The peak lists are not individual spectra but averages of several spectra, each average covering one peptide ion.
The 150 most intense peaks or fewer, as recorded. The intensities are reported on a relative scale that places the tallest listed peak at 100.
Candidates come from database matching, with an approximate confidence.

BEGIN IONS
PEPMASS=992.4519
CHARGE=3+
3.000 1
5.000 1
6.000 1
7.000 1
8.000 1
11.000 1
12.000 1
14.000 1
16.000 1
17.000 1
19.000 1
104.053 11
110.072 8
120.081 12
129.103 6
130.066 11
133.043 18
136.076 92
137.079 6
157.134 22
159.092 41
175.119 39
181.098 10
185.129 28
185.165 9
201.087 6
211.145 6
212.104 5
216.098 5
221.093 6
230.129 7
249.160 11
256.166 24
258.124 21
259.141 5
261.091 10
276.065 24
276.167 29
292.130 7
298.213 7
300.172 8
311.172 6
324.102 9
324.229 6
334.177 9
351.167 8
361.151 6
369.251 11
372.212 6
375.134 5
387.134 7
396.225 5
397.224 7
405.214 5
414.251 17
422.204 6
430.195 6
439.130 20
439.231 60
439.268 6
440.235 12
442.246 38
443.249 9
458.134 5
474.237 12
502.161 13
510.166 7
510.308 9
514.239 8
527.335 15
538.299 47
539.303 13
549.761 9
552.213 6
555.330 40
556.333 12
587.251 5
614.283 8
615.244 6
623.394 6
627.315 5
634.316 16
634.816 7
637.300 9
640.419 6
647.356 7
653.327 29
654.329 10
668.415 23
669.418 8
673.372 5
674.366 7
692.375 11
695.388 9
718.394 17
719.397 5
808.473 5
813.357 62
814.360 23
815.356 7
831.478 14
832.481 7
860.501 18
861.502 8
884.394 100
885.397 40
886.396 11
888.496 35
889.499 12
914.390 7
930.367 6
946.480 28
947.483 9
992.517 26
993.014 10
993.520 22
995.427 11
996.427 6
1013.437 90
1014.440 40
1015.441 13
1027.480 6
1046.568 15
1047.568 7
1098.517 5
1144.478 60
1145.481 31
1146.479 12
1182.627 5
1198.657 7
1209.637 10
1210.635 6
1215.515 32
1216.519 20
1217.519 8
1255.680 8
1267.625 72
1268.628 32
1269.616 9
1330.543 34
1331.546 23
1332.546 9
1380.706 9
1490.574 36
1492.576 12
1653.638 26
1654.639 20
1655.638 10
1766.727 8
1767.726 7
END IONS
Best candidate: AIAWLLYSAGYLYC[+57.0215]DAMEAC[+57.0215]DVYTR - very high
Calculated monoisotopic mass: 2974.3340 Da | Intensity explained: 70% | Bonds covered: 21 of 24 | Protein match: Glutaminase 1 (glsA1, P77454) | Location: 170-194 | Taxon: Escherichia coli | Order taken from the database: A1-I2, S8-G10
Peaks accounted for: 175.12 is y1, 276.17 is y2, 439.23 is y3, 538.30 is y4, 653.33 is y5, 813.36 is y6, 884.39 is y7, 1013.44 is y8, 1144.48 is y9, 1215.52 is y10, 1330.54 is y11, 1490.57 is y12, 1653.64 is y13, 1766.73 is y14, 185.13 is b2, 256.17 is b3, 442.25 is b4, 555.33 is b5, 668.42 is b6, 831.48 is b7, 1046.57 is b10, 1209.64 is b11, 259.14 is y2-NH3, 422.20 is y3-NH3, 995.43 is y8-H2O, 157.13 is a2, 414.25 is a4, 527.34 is a5, 640.42 is a6, 201.09 is internal-EA, 216.10 is internal-SAG, 221.09 is internal-GY, 230.13 is internal-AW-CO, 258.12 is internal-AW, 261.09 is internal-ME, 276.07 is internal-C[+57.0215]D, 292.13 is internal-AGY, 300.17 is internal-WL, 324.10 is internal-YC[+57.0215], 334.18 is internal-GYL, 375.13 is internal-C[+57.0215]DV, 405.21 is internal-AGYL, 439.13 is internal-YC[+57.0215]D, 510.17 is internal-YC[+57.0215]DA, 552.21 is internal-LYC[+57.0215]D, 104.05 is imm. M, 133.04 is imm. C(cam), 136.08 is imm. Y, 159.09 is imm. W, 137.08 is imm. Y M+1, 440.24 is y3 M+1, 443.25 is b4 M+1, 539.30 is y4 M+1, 556.33 is b5 M+1, 654.33 is y5 M+1, 669.42 is b6 M+1, 814.36 is y6 M+1, 815.36 is y6 M+2, 832.48 is b7 M+1, 885.40 is y7 M+1, 886.40 is y7 M+2, 996.43 is y8-H2O M+1, 1014.44 is y8 M+1, 1015.44 is y8 M+2, 1047.57 is b10 M+1, 1145.48 is y9 M+1, 1146.48 is y9 M+2, 1210.64 is b11 M+1, 1216.52 is y10 M+1, 1217.52 is y10 M+2, 1331.55 is y11 M+1, 1332.55 is y11 M+2, 1654.64 is y13 M+1, 1655.64 is y13 M+2, 1767.73 is y14 M+1

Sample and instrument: The sample was prepared from Escherichia coli. Frag. method: HCD.